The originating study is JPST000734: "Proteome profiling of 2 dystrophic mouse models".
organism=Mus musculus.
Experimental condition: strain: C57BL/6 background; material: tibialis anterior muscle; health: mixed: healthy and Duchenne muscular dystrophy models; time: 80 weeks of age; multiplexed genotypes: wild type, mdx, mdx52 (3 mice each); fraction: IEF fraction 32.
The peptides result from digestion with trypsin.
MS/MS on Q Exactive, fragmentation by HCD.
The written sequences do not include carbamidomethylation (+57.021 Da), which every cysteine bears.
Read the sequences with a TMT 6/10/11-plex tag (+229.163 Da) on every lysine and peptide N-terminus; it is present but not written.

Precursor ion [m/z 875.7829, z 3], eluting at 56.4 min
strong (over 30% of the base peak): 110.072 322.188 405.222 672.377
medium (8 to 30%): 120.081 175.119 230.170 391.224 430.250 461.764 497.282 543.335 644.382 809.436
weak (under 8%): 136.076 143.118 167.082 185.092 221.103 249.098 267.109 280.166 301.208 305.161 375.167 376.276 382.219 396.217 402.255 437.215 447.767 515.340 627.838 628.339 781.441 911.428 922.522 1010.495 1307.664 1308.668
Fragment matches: 175.119: y1, 322.188: y2, 437.215: y3, 301.208: b1, 430.250: b2, 543.335: b3, 672.377: b4, 809.436: b5, 405.222: b5^2, 922.522: b6, 461.764: b6^2, 497.282: b7^2, 627.838: b9^2, 305.161: y2-NH3, 911.428: y7-CH4SO, 1010.495: y8-CH4SO, 1307.664: y11-CH4SO, 396.217: b5-H2O^2, 402.255: a2, 515.340: a3, 644.382: a4, 781.441: a5, 167.082: PS-H2O internal, 185.092: PS internal, 249.098: EH-H2O internal, 267.109: EH internal, 110.072: immonium H, 120.081: immonium F, 136.076: immonium Y, 230.170: cleaved tag, 628.339: b9^2 isotope, 1308.668: y11-CH4SO isotope
Interpretation: AELEHIAFNPSLVYLM(+15.99)DDFR, 98%
Formula: C117[13C]4H182N27[15N]O35S; Share of listed intensity explained: 92%; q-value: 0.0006; Protein: Collagen alpha-3(VI) chain (Col6a3, E9PWQ3); Residues: 783-802; Measured neutral mass: 2624.327 Da